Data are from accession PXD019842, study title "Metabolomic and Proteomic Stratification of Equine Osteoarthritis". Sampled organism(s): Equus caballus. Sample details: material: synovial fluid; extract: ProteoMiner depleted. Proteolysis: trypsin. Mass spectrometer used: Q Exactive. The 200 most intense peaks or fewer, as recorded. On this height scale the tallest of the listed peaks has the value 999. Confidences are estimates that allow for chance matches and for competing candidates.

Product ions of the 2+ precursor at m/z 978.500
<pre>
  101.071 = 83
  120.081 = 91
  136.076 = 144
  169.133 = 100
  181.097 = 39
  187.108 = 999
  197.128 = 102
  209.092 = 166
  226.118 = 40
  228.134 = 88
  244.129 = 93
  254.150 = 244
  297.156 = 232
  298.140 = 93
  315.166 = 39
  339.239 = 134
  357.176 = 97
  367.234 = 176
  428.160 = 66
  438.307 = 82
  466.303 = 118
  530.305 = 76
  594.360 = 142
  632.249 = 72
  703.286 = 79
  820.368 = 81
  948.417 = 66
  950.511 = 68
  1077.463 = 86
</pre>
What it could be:
- EC[+57.0215]VGFGAVQEVPVGLVQPA [probable]
Modified residues: carbamidomethylation on C2; Cleavages seen: 5 of 18; Protein's organism: Equus caballus
Ion assignments: 187.108 is y2, 315.166 is y3, 820.368 is b8, 948.417 is b9, 1077.463 is b10, 297.156 is y3-H2O, 298.140 is y3-NH3, 428.160 is b4-H2O, 632.249 is b6-H2O, 703.286 is b7-H2O, 169.133 is internal-VP-CO, 197.128 is internal-VP, 226.118 is internal-QP, 228.134 is internal-VQ, 254.150 is internal-PVG, 357.176 is internal-VQE, 367.234 is internal-PVGL, 466.303 is internal-PVGLV, 594.360 is internal-PVGLVQ, 101.071 is immonium Q, 120.081 is immonium F